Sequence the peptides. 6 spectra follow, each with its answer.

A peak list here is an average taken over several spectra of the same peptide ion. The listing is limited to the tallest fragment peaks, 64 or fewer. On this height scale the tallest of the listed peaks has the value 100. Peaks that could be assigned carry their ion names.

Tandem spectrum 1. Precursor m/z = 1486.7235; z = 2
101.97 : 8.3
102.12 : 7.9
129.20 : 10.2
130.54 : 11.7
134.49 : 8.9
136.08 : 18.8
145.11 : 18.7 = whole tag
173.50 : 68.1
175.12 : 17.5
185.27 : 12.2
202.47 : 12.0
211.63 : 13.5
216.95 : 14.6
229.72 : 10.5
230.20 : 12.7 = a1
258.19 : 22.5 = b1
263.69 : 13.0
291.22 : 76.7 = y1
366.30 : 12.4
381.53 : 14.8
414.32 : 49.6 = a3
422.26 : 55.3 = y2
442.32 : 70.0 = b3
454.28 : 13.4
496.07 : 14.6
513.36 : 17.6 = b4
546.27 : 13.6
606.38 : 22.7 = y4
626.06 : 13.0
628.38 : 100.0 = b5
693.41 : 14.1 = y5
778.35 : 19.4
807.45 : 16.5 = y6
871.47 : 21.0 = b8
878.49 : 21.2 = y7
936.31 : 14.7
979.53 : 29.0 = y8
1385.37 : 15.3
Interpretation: [+144.1021]-IALADAGDSIEDSNFNTDTANSAIMK[+144.1021] (0.90)
Mods: an iTRAQ 4-plex tag on the N-terminus and an iTRAQ 4-plex tag on K26 | Theoretical neutral mass: 2971.4324 Da | Share of listed intensity explained: 60%

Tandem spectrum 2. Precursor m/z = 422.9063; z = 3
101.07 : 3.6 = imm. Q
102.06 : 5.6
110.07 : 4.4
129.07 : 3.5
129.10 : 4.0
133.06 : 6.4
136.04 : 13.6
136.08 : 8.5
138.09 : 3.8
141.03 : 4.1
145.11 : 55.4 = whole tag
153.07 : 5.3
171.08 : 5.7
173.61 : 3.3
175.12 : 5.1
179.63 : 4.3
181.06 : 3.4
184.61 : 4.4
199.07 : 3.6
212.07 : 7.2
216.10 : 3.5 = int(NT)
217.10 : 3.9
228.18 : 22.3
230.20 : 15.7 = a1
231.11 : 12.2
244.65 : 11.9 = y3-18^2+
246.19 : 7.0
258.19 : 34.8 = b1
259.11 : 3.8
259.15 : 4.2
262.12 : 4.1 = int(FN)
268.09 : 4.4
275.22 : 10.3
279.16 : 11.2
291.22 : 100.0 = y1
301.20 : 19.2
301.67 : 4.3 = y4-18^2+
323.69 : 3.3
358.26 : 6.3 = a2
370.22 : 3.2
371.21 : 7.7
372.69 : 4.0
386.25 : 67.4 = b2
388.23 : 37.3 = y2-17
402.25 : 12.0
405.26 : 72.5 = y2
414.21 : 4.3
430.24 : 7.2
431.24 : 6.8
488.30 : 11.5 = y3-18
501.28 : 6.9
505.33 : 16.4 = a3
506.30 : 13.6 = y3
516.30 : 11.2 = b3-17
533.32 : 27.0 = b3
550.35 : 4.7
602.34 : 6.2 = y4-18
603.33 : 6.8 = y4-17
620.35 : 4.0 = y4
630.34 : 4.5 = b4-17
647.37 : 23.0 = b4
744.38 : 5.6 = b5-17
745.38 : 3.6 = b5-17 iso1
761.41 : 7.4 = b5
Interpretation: [+144.1021]-LQFNNTNK[+144.1021] (0.99)
Mods: an iTRAQ 4-plex tag on the N-terminus and an iTRAQ 4-plex tag on K8 | Theoretical neutral mass: 1265.6972 Da | Share of listed intensity explained: 69%

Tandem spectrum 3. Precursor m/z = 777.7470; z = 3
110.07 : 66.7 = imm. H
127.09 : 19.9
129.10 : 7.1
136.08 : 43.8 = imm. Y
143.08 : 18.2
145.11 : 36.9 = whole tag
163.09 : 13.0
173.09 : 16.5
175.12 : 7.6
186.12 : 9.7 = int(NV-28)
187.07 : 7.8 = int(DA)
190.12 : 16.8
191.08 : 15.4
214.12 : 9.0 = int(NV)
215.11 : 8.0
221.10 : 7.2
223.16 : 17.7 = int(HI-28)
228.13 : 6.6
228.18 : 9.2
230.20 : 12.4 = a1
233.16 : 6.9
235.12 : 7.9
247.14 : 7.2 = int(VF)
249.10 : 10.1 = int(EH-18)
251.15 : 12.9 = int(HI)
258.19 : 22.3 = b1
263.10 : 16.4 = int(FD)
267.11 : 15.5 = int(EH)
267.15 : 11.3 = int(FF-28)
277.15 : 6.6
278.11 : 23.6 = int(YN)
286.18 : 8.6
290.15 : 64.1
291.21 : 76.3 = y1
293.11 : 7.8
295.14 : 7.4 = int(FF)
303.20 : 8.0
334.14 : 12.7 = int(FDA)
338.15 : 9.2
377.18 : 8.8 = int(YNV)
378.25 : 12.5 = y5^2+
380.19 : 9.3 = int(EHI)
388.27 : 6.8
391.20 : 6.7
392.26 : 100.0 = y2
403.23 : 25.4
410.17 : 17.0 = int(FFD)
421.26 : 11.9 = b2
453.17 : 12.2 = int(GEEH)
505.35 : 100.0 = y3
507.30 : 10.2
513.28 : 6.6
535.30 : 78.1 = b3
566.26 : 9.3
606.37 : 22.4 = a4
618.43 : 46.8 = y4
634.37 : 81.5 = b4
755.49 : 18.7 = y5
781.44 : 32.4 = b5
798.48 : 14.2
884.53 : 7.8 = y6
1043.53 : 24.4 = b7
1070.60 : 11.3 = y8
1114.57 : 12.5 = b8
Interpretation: [+144.1021]-LYNVFFDAFGEEHIITK[+144.1021] (0.99)
Mods: an iTRAQ 4-plex tag on the N-terminus and an iTRAQ 4-plex tag on K17 | Theoretical neutral mass: 2330.2191 Da | Share of listed intensity explained: 75%

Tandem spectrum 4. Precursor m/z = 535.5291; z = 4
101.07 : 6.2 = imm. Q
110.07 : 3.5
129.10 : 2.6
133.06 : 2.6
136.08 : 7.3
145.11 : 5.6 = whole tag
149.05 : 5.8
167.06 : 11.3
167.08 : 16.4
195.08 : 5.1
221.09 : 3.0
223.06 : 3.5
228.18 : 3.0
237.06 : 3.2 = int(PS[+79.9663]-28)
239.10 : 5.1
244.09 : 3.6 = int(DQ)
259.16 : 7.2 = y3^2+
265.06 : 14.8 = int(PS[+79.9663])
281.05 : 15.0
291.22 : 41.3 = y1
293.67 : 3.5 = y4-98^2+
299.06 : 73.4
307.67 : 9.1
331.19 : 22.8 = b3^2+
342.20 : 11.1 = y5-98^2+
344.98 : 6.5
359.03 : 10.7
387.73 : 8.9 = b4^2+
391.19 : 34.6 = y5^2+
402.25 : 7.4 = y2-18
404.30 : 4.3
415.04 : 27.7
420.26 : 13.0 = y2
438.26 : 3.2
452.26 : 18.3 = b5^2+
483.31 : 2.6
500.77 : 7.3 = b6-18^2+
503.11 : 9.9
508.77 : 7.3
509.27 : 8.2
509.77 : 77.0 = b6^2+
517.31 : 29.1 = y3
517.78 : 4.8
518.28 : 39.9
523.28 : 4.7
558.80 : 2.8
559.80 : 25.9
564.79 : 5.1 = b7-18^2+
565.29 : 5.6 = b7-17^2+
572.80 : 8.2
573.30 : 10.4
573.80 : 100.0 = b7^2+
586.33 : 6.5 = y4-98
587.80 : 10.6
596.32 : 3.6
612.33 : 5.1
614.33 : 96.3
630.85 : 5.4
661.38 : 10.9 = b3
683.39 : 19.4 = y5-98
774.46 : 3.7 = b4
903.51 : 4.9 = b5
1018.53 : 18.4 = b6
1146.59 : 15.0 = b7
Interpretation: [+144.1021]-K[+144.1021]EDLEDQIVPS[+79.9663]PEK[+144.1021] (0.99)
Mods: an iTRAQ 4-plex tag on the N-terminus, an iTRAQ 4-plex tag on K1, phosphorylation on S11 and an iTRAQ 4-plex tag on K14 | Theoretical neutral mass: 2138.0874 Da | Share of listed intensity explained: 52%

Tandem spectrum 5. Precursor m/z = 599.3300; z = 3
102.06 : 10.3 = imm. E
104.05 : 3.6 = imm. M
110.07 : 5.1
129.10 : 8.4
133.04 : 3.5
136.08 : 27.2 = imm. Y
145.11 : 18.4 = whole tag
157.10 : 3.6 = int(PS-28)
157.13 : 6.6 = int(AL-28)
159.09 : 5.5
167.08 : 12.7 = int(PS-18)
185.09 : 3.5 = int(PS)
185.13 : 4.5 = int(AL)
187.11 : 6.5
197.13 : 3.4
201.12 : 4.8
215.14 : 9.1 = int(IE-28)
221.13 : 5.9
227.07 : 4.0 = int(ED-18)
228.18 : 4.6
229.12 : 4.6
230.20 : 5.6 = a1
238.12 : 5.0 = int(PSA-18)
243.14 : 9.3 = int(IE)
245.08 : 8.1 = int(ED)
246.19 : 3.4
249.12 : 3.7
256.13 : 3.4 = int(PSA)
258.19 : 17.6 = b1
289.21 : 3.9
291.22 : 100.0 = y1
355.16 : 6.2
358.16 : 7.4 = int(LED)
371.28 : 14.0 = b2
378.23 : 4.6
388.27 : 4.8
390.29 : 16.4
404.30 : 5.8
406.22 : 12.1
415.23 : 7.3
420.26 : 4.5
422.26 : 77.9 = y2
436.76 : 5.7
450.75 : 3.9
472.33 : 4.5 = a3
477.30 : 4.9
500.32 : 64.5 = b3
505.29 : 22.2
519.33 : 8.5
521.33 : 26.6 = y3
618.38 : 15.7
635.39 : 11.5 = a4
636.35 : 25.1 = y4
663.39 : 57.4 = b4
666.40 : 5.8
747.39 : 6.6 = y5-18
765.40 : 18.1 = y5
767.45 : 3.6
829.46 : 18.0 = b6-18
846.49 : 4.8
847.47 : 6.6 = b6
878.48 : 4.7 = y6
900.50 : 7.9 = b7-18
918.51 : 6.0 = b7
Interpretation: [+144.1021]-LIEYPSALEDVMK[+144.1021] (0.99)
Mods: an iTRAQ 4-plex tag on the N-terminus and an iTRAQ 4-plex tag on K13 | Theoretical neutral mass: 1794.9681 Da | Share of listed intensity explained: 75% | From protein: Hsp70-Hsp90 organising protein (HOP, Q8ILC1) | Protein positions: 425-437

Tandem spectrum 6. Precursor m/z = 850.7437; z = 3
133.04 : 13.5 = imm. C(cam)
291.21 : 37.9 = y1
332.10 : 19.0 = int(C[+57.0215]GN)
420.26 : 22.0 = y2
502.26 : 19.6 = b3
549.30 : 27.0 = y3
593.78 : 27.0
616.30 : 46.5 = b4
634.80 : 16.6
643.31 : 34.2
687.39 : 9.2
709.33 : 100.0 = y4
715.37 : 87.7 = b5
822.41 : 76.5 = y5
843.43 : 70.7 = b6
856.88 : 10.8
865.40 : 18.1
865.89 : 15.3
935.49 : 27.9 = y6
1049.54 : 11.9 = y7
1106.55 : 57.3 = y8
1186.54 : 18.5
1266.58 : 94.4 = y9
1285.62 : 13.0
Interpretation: [+144.1021]-IEDNVQNNNVC[+57.0215]GNLLC[+57.0215]EEK[+144.1021] (0.99)
Mods: an iTRAQ 4-plex tag on the N-terminus, carbamidomethylation on C11, carbamidomethylation on C16 and an iTRAQ 4-plex tag on K19 | Theoretical neutral mass: 2549.2094 Da | Share of listed intensity explained: 81%

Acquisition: The sample under study is from Plasmodium falciparum. The fragments were produced by HCD.